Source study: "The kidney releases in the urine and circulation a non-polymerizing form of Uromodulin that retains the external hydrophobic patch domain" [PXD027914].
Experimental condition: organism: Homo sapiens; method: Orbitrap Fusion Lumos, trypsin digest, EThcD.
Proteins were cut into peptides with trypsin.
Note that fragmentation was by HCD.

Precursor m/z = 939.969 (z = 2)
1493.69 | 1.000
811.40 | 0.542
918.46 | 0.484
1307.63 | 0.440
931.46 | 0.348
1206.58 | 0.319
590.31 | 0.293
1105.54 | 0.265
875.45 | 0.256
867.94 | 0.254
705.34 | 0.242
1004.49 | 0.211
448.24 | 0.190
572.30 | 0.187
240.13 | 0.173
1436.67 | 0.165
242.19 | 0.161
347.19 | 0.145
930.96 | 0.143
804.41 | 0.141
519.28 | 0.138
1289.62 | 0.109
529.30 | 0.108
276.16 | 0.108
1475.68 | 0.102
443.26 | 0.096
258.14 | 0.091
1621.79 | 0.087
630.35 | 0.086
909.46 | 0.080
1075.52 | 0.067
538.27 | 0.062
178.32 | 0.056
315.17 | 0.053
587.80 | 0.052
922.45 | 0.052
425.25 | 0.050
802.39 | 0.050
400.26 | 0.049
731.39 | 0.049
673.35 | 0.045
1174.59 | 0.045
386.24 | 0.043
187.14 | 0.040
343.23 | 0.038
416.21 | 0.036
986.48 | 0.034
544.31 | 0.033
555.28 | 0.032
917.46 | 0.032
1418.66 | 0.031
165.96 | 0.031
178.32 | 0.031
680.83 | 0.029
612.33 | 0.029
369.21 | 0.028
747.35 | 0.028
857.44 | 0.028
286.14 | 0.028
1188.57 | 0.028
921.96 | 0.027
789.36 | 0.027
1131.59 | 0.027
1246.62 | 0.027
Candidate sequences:
- (carb)-TLKGETTTEAVDAATAEK, good, 85%
Mods: carbamylation on the N-terminus
Bonds covered: 16 of 17
Observed mass: 1877.923 Da
Peak identities: 240.13 is b2-H2O; 242.19 is internal-LK; 258.14 is b2; 276.16 is y2; 286.14 is internal-AVD; 315.17 is internal-KGE; 347.19 is y3; 369.21 is b3-NH3; 386.24 is b3; 416.21 is internal-KGET; 425.25 is b4-H2O; 443.26 is b4; 448.24 is y4; 519.28 is y5; 538.27 is b10++; 544.31 is a5; 555.28 is b5-NH3; 572.30 is b5; 587.80 is b11++; 590.31 is y6; 673.35 is b6; 680.83 is b13++; 705.34 is y7; 747.35 is y15++; 802.39 is b16++; 804.41 is y8; 811.40 is y16++; 857.44 is b8-H2O; 867.94 is y17++; 875.45 is b8; 930.96 is prec-H2O++; 931.46 is prec-NH3++; 986.48 is b9-H2O; 1004.49 is b9; 1075.52 is b10; 1105.54 is y11; 1174.59 is b11; 1188.57 is y12-H2O; 1206.58 is y12; 1289.62 is b12; 1307.63 is y13; 1418.66 is y14-H2O; 1436.67 is y14; 1475.68 is y15-H2O; 1493.69 is y15; 1621.79 is y16